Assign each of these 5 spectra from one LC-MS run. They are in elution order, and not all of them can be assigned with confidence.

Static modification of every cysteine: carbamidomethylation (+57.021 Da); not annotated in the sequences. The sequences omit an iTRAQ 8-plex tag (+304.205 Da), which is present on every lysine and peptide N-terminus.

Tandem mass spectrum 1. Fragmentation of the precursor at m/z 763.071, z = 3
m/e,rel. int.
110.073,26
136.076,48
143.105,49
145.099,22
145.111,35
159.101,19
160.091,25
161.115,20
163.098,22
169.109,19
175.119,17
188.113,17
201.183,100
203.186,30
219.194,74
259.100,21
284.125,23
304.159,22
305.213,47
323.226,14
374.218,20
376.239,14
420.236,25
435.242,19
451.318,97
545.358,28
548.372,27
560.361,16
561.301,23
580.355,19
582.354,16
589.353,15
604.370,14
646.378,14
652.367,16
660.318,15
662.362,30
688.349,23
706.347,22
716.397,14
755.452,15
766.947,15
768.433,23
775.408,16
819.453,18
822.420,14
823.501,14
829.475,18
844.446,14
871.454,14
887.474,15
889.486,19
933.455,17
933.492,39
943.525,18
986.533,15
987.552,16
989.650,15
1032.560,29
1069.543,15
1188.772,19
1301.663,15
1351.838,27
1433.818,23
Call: PWQLNEGDGAFYGPK
Assignment confidence: 65%
Measured neutral mass: 2286.191 Da
Explained peaks:
m/z 451.32: y1
m/z 548.37: y2
m/z 716.40: b3
m/z 829.48: b4
m/z 943.53: b5
m/z 1301.66: b9
m/z 136.08: Imm-Y
m/z 305.21: cleaved tag

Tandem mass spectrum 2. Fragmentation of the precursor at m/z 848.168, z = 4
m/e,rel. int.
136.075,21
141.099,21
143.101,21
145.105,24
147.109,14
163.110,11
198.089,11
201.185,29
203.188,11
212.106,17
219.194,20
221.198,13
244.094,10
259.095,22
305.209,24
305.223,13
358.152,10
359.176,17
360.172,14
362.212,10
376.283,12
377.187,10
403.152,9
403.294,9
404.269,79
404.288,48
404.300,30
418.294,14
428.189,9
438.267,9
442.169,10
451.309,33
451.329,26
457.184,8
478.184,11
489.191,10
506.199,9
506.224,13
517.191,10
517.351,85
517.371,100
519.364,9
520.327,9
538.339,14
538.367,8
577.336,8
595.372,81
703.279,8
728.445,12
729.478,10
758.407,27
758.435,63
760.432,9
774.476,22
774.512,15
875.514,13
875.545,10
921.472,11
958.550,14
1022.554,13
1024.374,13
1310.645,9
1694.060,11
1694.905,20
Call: VIPNFM[Oxidation]CQGGDFTAGN[Deamidated]GTGGESIYGSK
Assignment confidence: 55%
Lower-ranked matches: VIPNFM[Oxidation]CQGGDFTAGNGTGGESIYGSK selected as M+1 (prob. 35%)
Either deamidation, or the instrument picked a heavier isotope.
Measured neutral mass: 3388.643 Da
Explained peaks for the first candidate:
m/z 595.37: y3
m/z 758.44: y4
m/z 958.55: y6
m/z 404.29: b1
m/z 517.37: b2
m/z 875.51: b5
m/z 1022.55: b6
m/z 1310.65: b8
m/z 376.28: a1
m/z 244.09: internal AGN[Deamidated]
m/z 136.08: Imm-Y

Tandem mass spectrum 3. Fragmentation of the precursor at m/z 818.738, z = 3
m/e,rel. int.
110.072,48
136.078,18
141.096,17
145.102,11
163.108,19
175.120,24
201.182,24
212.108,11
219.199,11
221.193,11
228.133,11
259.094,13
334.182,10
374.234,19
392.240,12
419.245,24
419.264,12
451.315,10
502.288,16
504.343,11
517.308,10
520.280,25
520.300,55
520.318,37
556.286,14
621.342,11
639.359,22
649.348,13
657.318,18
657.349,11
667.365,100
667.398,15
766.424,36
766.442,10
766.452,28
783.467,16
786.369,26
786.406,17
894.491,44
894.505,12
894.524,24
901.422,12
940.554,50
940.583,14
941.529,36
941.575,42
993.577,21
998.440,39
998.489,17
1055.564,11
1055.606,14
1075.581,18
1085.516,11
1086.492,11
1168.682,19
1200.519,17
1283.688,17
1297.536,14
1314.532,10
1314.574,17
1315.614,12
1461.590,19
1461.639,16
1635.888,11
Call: SQFVQVFNN[Deamidated]SPDETAYFR
Assignment confidence: 80%
Measured neutral mass: 2453.192 Da
Explained peaks:
m/z 175.12: y1
m/z 556.29: y4
m/z 786.37: y6
m/z 901.42: y7
m/z 998.44: y8
m/z 1200.52: y10
m/z 1314.57: y11
m/z 1461.64: y12
m/z 392.24: b1
m/z 520.30: b2
m/z 667.37: b3
m/z 766.44: b4
m/z 894.51: b5
m/z 993.58: b6
m/z 1297.54: y11-NH3
m/z 502.29: b2-H2O
m/z 136.08: Imm-Y

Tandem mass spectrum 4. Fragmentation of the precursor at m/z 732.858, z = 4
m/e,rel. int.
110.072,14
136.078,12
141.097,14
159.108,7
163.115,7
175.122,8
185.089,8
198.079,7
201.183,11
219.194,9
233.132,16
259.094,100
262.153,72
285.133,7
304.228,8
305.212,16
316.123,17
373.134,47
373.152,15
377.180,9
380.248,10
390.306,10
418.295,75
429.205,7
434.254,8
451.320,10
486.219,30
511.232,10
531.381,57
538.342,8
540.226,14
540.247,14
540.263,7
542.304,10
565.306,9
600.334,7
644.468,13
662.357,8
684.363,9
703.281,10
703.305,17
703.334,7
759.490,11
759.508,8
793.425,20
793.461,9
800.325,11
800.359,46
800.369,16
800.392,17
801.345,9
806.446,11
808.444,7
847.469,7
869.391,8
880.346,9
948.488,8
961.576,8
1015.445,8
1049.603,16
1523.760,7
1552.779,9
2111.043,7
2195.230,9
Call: IIIDSNN[Deamidated]NPEHFLTTNPYYDSR
Assignment confidence: 35%
Lower-ranked matches: IIIDSN[Deamidated]NNPEHFLTTNPYYDSR (prob. 25%); IIIDSNNN[Deamidated]PEHFLTTNPYYDSR (prob. 25%); IIIDSNNNPEHFLTTNPYYDSR selected as M+1 (prob. 10%)
Measured neutral mass: 2927.403 Da
Explained peaks for the first candidate:
m/z 262.15: y2
m/z 377.18: y3
m/z 540.25: y4
m/z 703.31: y5
m/z 800.36: y6
m/z 1015.45: y8
m/z 418.30: b1
m/z 531.38: b2
m/z 644.47: b3
m/z 759.49: b4
m/z 1552.78: b11
m/z 948.49: b14-H2O^2
m/z 2111.04: b16-H2O
m/z 390.31: a1
m/z 511.23: internal PEHF
m/z 110.07: Imm-H
m/z 136.08: Imm-Y
m/z 305.21: cleaved tag

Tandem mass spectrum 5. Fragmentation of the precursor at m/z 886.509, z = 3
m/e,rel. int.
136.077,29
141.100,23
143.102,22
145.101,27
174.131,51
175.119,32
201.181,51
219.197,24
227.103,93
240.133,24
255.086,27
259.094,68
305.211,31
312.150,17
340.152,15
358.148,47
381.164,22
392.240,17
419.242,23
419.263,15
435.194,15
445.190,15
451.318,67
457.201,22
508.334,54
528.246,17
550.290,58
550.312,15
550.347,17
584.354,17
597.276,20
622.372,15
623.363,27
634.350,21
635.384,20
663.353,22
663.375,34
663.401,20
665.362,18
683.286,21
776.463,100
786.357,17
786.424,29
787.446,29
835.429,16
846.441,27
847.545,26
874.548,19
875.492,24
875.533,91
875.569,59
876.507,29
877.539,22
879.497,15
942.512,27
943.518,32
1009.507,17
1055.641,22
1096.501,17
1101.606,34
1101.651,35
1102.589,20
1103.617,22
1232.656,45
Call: NMIIVPEMIGSIIGVYN[Deamidated]GK
Assignment confidence: 90%
Calculated mass: 2656.4793 Da; Measured neutral mass: 2656.505 Da; Stretches of unproven order: P6-E7, I9-I13, G14-V15
Explained peaks:
m/z 451.32: y1
m/z 508.33: y2
m/z 623.36: y3
m/z 786.42: y4
m/z 942.51: y6
m/z 419.26: b1
m/z 550.29: b2
m/z 663.38: b3
m/z 776.46: b4
m/z 875.53: b5
m/z 1101.61: b7
m/z 1232.66: b8
m/z 635.38: a3
m/z 528.25: internal PEMIG
m/z 136.08: Imm-Y
m/z 305.21: cleaved tag
m/z 943.52: y6 13C

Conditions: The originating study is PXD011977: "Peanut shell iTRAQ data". The sample was prepared from Arachis hypogaea. Experimental condition: run type: fraction series; material: shell; extract: high-pH reversed-phase peptide fraction; itraq channels: mixed treatment conditions. Enzyme: trypsin. Analysis was carried out on TripleTOF 5600.